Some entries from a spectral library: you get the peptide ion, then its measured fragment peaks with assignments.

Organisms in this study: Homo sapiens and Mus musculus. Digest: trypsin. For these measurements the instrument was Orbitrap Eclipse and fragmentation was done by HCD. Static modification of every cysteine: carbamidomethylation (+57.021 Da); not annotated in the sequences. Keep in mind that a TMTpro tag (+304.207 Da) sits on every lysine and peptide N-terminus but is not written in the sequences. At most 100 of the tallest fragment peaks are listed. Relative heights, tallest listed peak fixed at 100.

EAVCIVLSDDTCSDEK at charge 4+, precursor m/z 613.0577
120.081 | 3.41%
136.076 | 14.27%
149.593 | 3.54%
149.603 | 6.29%
149.608 | 9.27%
149.613 | 5.86%
149.623 | 3.75%
157.061 | 7.89%
157.097 | 4.39%
169.097 | 3.16%
173.128 | 3.45% (LS-28 internal)
175.072 | 4.39% (SD-28 internal)
175.119 | 5.55%
181.479 | 9.76%
185.056 | 3.78% (SD-18 internal)
185.165 | 13.35% (IV-28 internal)
199.071 | 4.93% (DT-18 internal)
201.124 | 6.24% (LS internal)
203.066 | 14.79% (SD internal)
213.160 | 9.02% (IV internal)
217.082 | 11.56% (DT internal)
228.134 | 13.84%
230.170 | 10.35%
231.061 | 4.57% (DD internal)
233.180 | 8.65%
246.127 | 11.44% (CI-28 internal)
262.086 | 3.83% (TC internal)
274.122 | 7.04% (CI internal)
281.680 | 5.48% (y2-18^2)
298.140 | 3.35%
299.172 | 13.37%
302.685 | 7.29%
305.215 | 18.93% (cleaved tag)
314.099 | 7.82% (DDT-18 internal)
318.094 | 11.76% (SDD internal)
332.109 | 6.19% (DDT internal)
337.196 | 12.67%
338.195 | 3.21%
345.087 | 3.23% (CSD-18 internal)
363.098 | 4.12% (CSD internal)
370.209 | 3.94%
373.191 | 5.15% (VCI internal)
382.701 | 12.27%
383.120 | 5.29%
388.289 | 10.11%
393.738 | 5.34%
401.131 | 11.46%
404.283 | 7.84%
406.263 | 4.89% (a1)
418.299 | 6.01%
419.142 | 9.08% (SDDT internal)
431.178 | 5.39% (LSDD internal)
434.258 | 34.59% (b1)
450.318 | 4.02%
451.321 | 99.90% (y1)
465.246 | 9.20%
477.300 | 5.26% (a2)
487.284 | 3.29% (b2-18)
489.336 | 4.57%
503.352 | 6.18%
505.295 | 86.57% (b2)
507.273 | 3.35%
508.342 | 7.81%
510.268 | 3.40%
532.225 | 3.39%
550.390 | 10.38%
562.353 | 15.73% (y2-18)
564.405 | 3.26%
576.369 | 11.85% (a3)
578.330 | 13.23%
580.363 | 38.55% (y2)
582.362 | 4.95%
584.363 | 5.14%
590.384 | 4.43%
596.316 | 3.52%
604.364 | 95.65% (b3)
606.342 | 3.54%
664.367 | 6.67%
673.385 | 58.98%
677.380 | 5.31% (y3-18)
695.390 | 25.51% (y3)
697.454 | 3.59%
736.400 | 14.76% (a4)
747.441 | 4.26%
749.436 | 3.89%
754.479 | 4.38%
755.482 | 5.05%
763.392 | 3.46%
764.394 | 100.00% (b4)
782.422 | 34.77% (y4)
786.469 | 6.34%
830.478 | 3.37%
831.479 | 3.53%
833.432 | 5.35%
848.488 | 4.71%
849.486 | 10.05% (a5)
875.463 | 3.41%
877.478 | 42.82% (b5)
942.453 | 12.23% (y5)
976.546 | 17.44% (b6)
Estimated probability: 99%

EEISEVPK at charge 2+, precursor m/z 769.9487
136.075 | 2.18%
149.570 | 1.65%
149.574 | 1.30%
149.584 | 1.85%
149.588 | 2.70%
149.593 | 5.06%
149.598 | 3.35%
149.602 | 8.50%
149.608 | 13.30%
149.613 | 8.55%
149.618 | 3.92%
149.622 | 5.17%
149.627 | 2.99%
149.632 | 2.34%
149.637 | 1.79%
149.641 | 1.37%
149.646 | 1.30%
149.655 | 1.64%
149.660 | 1.32%
175.119 | 5.34%
178.166 | 1.77%
179.170 | 2.82%
181.468 | 1.47%
181.472 | 3.05%
181.479 | 14.35%
212.103 | 1.46%
217.082 | 2.46% (SE internal)
227.103 | 3.03%
230.170 | 11.34%
232.177 | 5.57%
233.180 | 11.57%
244.165 | 1.97%
305.202 | 1.29%
305.214 | 16.66% (cleaved tag)
312.155 | 2.09% (EIS-18 internal)
316.150 | 1.61% (SEV internal)
316.200 | 1.96%
319.210 | 1.67%
323.225 | 2.27%
330.166 | 1.49% (EIS internal)
345.224 | 2.01%
370.210 | 2.12%
387.237 | 7.76%
388.235 | 4.03%
388.288 | 4.68%
390.167 | 2.58%
390.247 | 1.45%
391.245 | 2.41%
392.248 | 2.89%
394.254 | 2.50%
404.283 | 1.36%
406.262 | 6.00% (a1)
418.299 | 1.76%
434.257 | 19.35% (b1)
441.198 | 1.33%
451.267 | 1.33%
451.320 | 18.59% (y1)
461.304 | 1.37%
535.305 | 7.51% (a2)
547.371 | 2.93%
548.373 | 100.00% (y2)
563.300 | 36.25% (b2)
605.359 | 1.50%
629.430 | 1.73% (y3-18)
634.374 | 2.34%
647.441 | 7.92% (y3)
648.389 | 6.66% (a3)
660.336 | 1.58%
676.383 | 22.05% (b3)
677.362 | 15.46%
734.436 | 2.55%
735.421 | 3.33% (a4)
745.405 | 5.43% (b4-18)
763.415 | 20.91% (b4)
776.483 | 6.52% (y4)
802.396 | 1.39%
846.452 | 3.03%
863.453 | 1.50%
863.515 | 9.27% (y5)
864.463 | 17.08% (a5)
874.447 | 16.27% (b5-18)
892.458 | 63.53% (b5)
963.531 | 10.42% (a6)
973.516 | 1.39% (b6-18)
976.601 | 1.64% (y6)
989.509 | 1.30%
991.526 | 33.93% (b6)
1006.462 | 4.27%
1088.583 | 1.58% (b7)
1105.638 | 1.38% (y7)
1234.682 | 1.42%
1359.749 | 1.38%
1377.637 | 1.38%
1377.757 | 9.62%
1378.649 | 1.88%
1380.767 | 2.37%
1381.764 | 3.23%
1382.653 | 1.28%
1383.655 | 2.00%
1383.774 | 2.93%
Estimated probability: 95%

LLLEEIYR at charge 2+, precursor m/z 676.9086
120.081 | 8.19%
136.076 | 14.37% (immonium Y)
158.092 | 5.28% (y1-17)
175.087 | 2.34%
175.119 | 33.20% (y1)
181.473 | 14.10%
181.479 | 27.95%
199.180 | 4.17%
201.123 | 1.66%
206.092 | 6.39%
215.139 | 3.49%
217.137 | 2.27%
227.175 | 6.05%
229.118 | 2.02%
229.167 | 2.22%
230.170 | 9.55%
232.177 | 3.39%
233.180 | 7.57%
242.150 | 1.99%
243.134 | 6.00%
249.160 | 2.06%
257.162 | 2.99%
259.092 | 4.30%
274.690 | 1.99%
277.155 | 2.56%
278.150 | 1.83%
286.161 | 1.95%
299.013 | 1.62%
305.214 | 15.91% (cleaved tag)
321.156 | 15.72% (y2-17)
323.225 | 4.01%
338.183 | 8.84% (y2)
340.199 | 1.62%
342.252 | 3.68%
343.250 | 2.69%
354.166 | 2.04% (LEE-18 internal)
356.218 | 4.61% (LLE internal)
368.194 | 2.46%
372.176 | 5.11% (LEE internal)
388.289 | 1.67%
390.304 | 9.85% (a1)
399.244 | 2.09%
418.299 | 27.06% (b1)
419.257 | 2.46%
434.240 | 3.11% (y3-17)
448.234 | 2.64%
451.267 | 22.46% (y3)
451.320 | 23.89%
455.334 | 3.06%
457.264 | 2.00%
468.278 | 2.98%
483.332 | 2.75%
485.261 | 9.43% (LLEE internal)
491.279 | 4.72%
506.289 | 3.33%
521.122 | 1.72%
531.383 | 19.08% (b2)
548.373 | 11.34%
562.299 | 2.93% (y4-18)
564.404 | 9.48%
570.350 | 2.53%
580.309 | 22.66% (y4)
590.346 | 4.24%
619.373 | 2.19%
628.333 | 1.90%
644.467 | 14.65% (b3)
680.434 | 1.73%
697.435 | 1.71%
709.352 | 5.96% (y5)
718.405 | 6.68%
726.327 | 1.90%
741.416 | 4.48%
745.515 | 2.00% (a4)
773.509 | 21.22% (b4)
774.644 | 2.03%
822.435 | 9.10% (y6)
854.499 | 2.17%
874.556 | 4.86% (a5)
902.551 | 28.52% (b5)
918.297 | 1.63%
935.518 | 15.36% (y7)
978.489 | 3.84%
981.498 | 1.71%
1015.634 | 5.60% (b6)
1048.601 | 6.30%
1102.618 | 2.44%
1105.620 | 1.79%
1120.636 | 6.53%
1123.646 | 6.83%
1173.658 | 2.25%
1174.646 | 16.66%
1177.657 | 6.02%
1180.666 | 7.24%
1188.406 | 1.99%
1191.673 | 100.00%
1197.691 | 30.20%
1219.666 | 3.18%
1220.671 | 5.23%
1222.676 | 5.25%
1322.014 | 1.76%
Estimated probability: 99%

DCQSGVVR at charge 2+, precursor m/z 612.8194
120.789 | 2.39%
135.796 | 2.76%
142.097 | 4.96%
155.346 | 3.03%
157.109 | 4.49% (y1-18)
158.092 | 8.50% (y1-17)
175.119 | 44.34% (y1)
178.449 | 3.10%
181.472 | 15.69%
181.478 | 93.63%
230.170 | 4.53%
241.103 | 3.87%
244.129 | 6.11% (SGV internal)
257.161 | 11.06% (y2-17)
274.187 | 4.63% (y2)
276.167 | 4.17%
289.096 | 6.30%
305.214 | 6.48% (cleaved tag)
333.528 | 3.47%
365.860 | 4.33%
389.179 | 9.02%
417.691 | 9.56%
420.241 | 21.32% (b1)
430.278 | 9.33% (y4)
438.200 | 3.55%
444.967 | 3.64%
451.320 | 7.68%
517.310 | 7.37% (y5)
521.242 | 4.39%
538.942 | 3.80%
580.273 | 6.44% (b2)
645.365 | 5.42% (y6)
681.670 | 5.16%
708.334 | 4.32% (b3)
762.323 | 5.71%
788.373 | 7.10% (y7-17)
796.852 | 4.79%
805.398 | 98.51% (y7)
852.383 | 28.27% (b5)
911.033 | 4.77%
951.450 | 13.44% (b6)
975.435 | 5.32%
995.469 | 6.50%
1046.471 | 26.32%
1049.484 | 4.43%
1050.505 | 6.95%
1051.486 | 5.20%
1052.492 | 5.75%
1063.495 | 100.00%
1067.504 | 29.62%
1069.513 | 38.77%
1092.489 | 9.62%
Estimated probability: 99%

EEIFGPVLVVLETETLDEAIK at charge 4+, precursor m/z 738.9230
120.081 | 15.14% (immonium F)
136.076 | 3.02%
155.082 | 4.97% (GP internal)
157.134 | 2.53%
169.134 | 26.76% (PV-28 internal)
171.149 | 2.36% (VV-28 internal)
173.092 | 3.84%
175.119 | 2.90%
181.473 | 5.76%
181.480 | 10.93%
185.092 | 2.37%
185.165 | 5.61% (VL-28 internal)
187.144 | 4.42% (TL-28 internal)
197.128 | 8.11% (PV internal)
199.144 | 3.20% (VV internal)
201.123 | 2.48% (LD-28 internal)
213.087 | 6.77% (ET-18 internal)
213.160 | 8.60% (VL internal)
215.139 | 4.86% (TL internal)
217.082 | 3.01% (DE-28 internal)
226.155 | 11.73%
229.118 | 3.55% (LD internal)
230.170 | 5.20%
231.098 | 6.06% (ET internal)
233.180 | 4.84%
243.134 | 4.65% (EI internal)
245.077 | 8.40% (DE internal)
254.150 | 6.47% (GPV internal)
282.706 | 1.81% (y2^2)
302.150 | 2.40% (FGP internal)
305.215 | 7.57% (cleaved tag)
310.213 | 4.75% (PVL internal)
312.156 | 2.74% (TLD-18 internal)
312.228 | 4.92% (VLV internal)
314.135 | 5.20% (TET-18 internal)
316.114 | 5.61% (DEA internal)
323.225 | 6.14%
326.171 | 4.37% (LET-18 internal)
330.166 | 4.26% (TLD internal)
332.146 | 3.02% (TET internal)
339.240 | 1.91%
342.130 | 2.06%
342.203 | 3.09% (VLE internal)
344.182 | 2.69% (LET internal)
358.162 | 2.09% (LDE internal)
373.224 | 4.62%
388.288 | 3.77%
403.225 | 2.38%
409.281 | 3.61% (PVLV internal)
412.230 | 5.21%
418.299 | 2.45%
425.167 | 2.60%
425.240 | 1.92%
429.198 | 3.11% (LDEA internal)
434.257 | 7.15% (b1)
440.741 | 10.21%
443.177 | 3.40%
450.318 | 3.75%
451.320 | 100.00% (y1)
455.215 | 2.02%
489.267 | 9.87%
502.280 | 2.29%
508.349 | 2.37% (PVLVV internal)
524.804 | 11.91%
535.305 | 3.19% (a2)
536.635 | 1.83%
538.250 | 1.95%
538.801 | 20.43%
548.373 | 2.50%
556.261 | 2.75%
563.300 | 30.15% (b2)
564.404 | 44.19% (y2)
595.343 | 20.52%
630.378 | 1.89%
635.441 | 20.20% (y3)
644.877 | 10.30%
648.389 | 7.18% (a3)
655.329 | 1.96%
656.372 | 2.24%
658.373 | 8.01% (b3-18)
671.288 | 2.45%
676.383 | 50.44% (b3)
694.411 | 2.94%
746.472 | 3.08% (y4-18)
754.398 | 1.80%
764.483 | 9.31% (y4)
786.405 | 1.86%
795.457 | 5.27% (a4)
805.441 | 6.11% (b4-18)
823.452 | 47.00% (b4)
862.461 | 4.46% (b5-18)
879.510 | 11.69% (y5)
880.473 | 95.41% (b5)
992.591 | 3.48% (y6)
1048.599 | 5.94% (a7)
1076.593 | 28.12% (b7)
1093.642 | 2.61% (y7)
1189.677 | 10.78% (b8)
1288.744 | 6.54% (b9)
1387.813 | 3.03% (b10)
Estimated probability: 99%

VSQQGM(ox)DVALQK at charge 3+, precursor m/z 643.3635
124.039 | 5.33%
157.133 | 7.76%
181.473 | 6.32%
181.479 | 10.07%
186.087 | 3.63% (QG internal)
187.108 | 9.34% (DV-28 internal)
188.037 | 6.14%
199.071 | 4.84%
205.064 | 13.40% (GM(ox) internal)
213.087 | 3.45%
215.103 | 4.79% (DV internal)
216.098 | 4.90% (SQ internal)
217.064 | 3.89%
221.056 | 4.35%
226.163 | 2.99% (y1^2)
230.170 | 4.79%
232.177 | 4.73%
233.180 | 14.05%
242.150 | 2.83% (LQ internal)
256.093 | 10.69%
263.070 | 15.53% (M(ox)D internal)
281.187 | 8.38%
281.679 | 6.55% (y2-17^2)
286.140 | 2.74% (DVA internal)
301.185 | 16.06%
302.080 | 3.28%
305.214 | 27.81% (cleaved tag)
310.190 | 5.84%
316.096 | 13.01%
318.704 | 9.25%
320.091 | 33.13% (GM(ox)D internal)
327.130 | 3.07%
356.701 | 4.93%
360.123 | 3.82%
362.138 | 3.56% (M(ox)DV internal)
366.141 | 3.26%
367.125 | 4.95%
374.219 | 11.16%
376.288 | 18.00% (a1)
385.118 | 3.01%
385.704 | 4.76%
388.288 | 13.37%
391.164 | 3.49%
393.725 | 4.03%
394.217 | 8.59%
402.730 | 38.49%
404.283 | 85.75% (b1)
430.139 | 7.74%
431.123 | 8.85%
448.150 | 8.46% (QGM(ox)D internal)
451.320 | 100.00% (y1)
457.257 | 2.86%
459.223 | 2.91%
467.736 | 3.37%
473.304 | 10.98% (b2-18)
476.248 | 3.46%
484.736 | 4.38%
490.331 | 4.52%
491.315 | 41.54% (b2)
492.757 | 3.53%
493.250 | 6.19%
501.762 | 9.59%
508.341 | 10.59%
524.756 | 5.60%
528.294 | 3.40%
533.762 | 5.29%
537.299 | 9.70%
559.182 | 2.89%
561.368 | 11.40% (y2-18)
562.352 | 34.30% (y2-17)
579.379 | 61.28% (y2)
591.379 | 11.87% (a3)
601.363 | 15.84% (b3-18)
619.374 | 71.56% (b3)
636.400 | 8.29%
646.214 | 2.85%
657.425 | 2.87%
663.240 | 3.05%
667.304 | 9.42%
677.379 | 9.18%
692.462 | 39.30% (y3)
719.437 | 9.46% (a4)
730.407 | 6.34% (b4-17)
746.473 | 3.19% (y4-17)
747.432 | 61.84% (b4)
763.499 | 41.23% (y4)
770.400 | 5.83%
786.442 | 3.24% (b5-18)
787.427 | 13.81% (b5-17)
804.453 | 38.02% (b5)
814.372 | 3.11%
887.489 | 3.45% (b6-64)
951.488 | 6.67% (b6)
1002.517 | 16.70% (b7-64)
1049.488 | 3.32% (b7-17)
1066.515 | 19.26% (b7)
1101.586 | 2.83% (b8-64)
1102.587 | 3.35% (b8-64+i)
1165.584 | 3.50% (b8)
1172.622 | 3.16% (b9-64)
Estimated probability: 99%